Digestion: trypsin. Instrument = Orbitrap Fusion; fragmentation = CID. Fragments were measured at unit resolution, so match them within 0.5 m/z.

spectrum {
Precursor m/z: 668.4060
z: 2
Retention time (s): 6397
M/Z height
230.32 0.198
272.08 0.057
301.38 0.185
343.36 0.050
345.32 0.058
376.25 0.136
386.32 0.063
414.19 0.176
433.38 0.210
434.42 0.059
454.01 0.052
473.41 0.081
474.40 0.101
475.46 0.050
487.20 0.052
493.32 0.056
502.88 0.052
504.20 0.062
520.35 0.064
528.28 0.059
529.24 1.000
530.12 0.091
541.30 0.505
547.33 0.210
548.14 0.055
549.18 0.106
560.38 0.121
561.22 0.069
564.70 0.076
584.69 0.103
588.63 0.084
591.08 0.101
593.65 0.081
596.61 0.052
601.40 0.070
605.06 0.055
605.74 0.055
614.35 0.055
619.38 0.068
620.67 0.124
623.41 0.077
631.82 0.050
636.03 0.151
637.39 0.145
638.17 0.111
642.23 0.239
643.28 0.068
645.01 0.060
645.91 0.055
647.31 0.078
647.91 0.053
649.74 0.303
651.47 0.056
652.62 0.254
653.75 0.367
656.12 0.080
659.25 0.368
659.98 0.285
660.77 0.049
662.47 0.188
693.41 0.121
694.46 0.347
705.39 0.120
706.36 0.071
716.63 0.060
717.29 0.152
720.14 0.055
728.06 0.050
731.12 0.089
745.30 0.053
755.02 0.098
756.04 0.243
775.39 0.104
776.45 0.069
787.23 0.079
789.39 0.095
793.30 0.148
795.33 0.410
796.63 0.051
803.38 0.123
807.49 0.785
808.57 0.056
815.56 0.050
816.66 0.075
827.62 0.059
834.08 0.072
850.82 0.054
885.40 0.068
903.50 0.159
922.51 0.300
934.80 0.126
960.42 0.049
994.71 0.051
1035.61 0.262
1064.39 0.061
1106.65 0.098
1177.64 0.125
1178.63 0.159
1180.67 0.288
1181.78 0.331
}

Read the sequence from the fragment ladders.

From precursor m/z 668.4060 and charge 2+, the neutral mass comes to 1334.797 Da.

y series, read from the C-terminus, starting from water plus a proton (19.018):
y1 376.25: +357.23 = K(+229.16)
y2 433.38: +57.13 = G
y3 547.33: +113.95 = N
y4 694.46: +147.13 = F
y5 807.49: +113.03 = L/I
y6 922.51: +115.02 = D
y7 1035.61: +113.10 = L/I
Subtract the last y ion from the whole peptide (MH+): 300.19 = A with the terminal +229.16

Series: b; read from: N-terminus; start: a proton (1.007):
b1 301.38: +300.37 = A with the terminal +229.16
b2 414.19: +112.81 = L/I
b3 529.24: +115.05 = D
b4 642.23: +112.99 = L/I
b5 789.39: +147.16 = F
b6 903.50: +114.11 = N
b7 960.42: +56.92 = G
From the final b ion to the full peptide (MH+, water subtracted): 357.37 = K(+229.16)

Spectrum assigned to (+229.16)-AIDIFNGK(+229.16) (calc. 1334.796 Da). Caveat: nothing in these steps tells L from I.

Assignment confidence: confident, 99%
Identified fragments: {"301.38": "b1", "376.25": "y1", "386.32": "a2", "414.19": "b2", "433.38": "y2", "434.42": "y2 isotope", "529.24": "b3", "530.12": "b3 isotope", "547.33": "y3", "548.14": "y3 isotope", "642.23": "b4", "643.28": "b4 isotope", "659.25": "precursor-H2O²⁺", "694.46": "y4", "789.39": "b5", "807.49": "y5", "808.57": "y5 isotope", "885.40": "b6-H2O", "903.50": "b6", "922.51": "y6", "960.42": "b7", "1035.61": "y7"}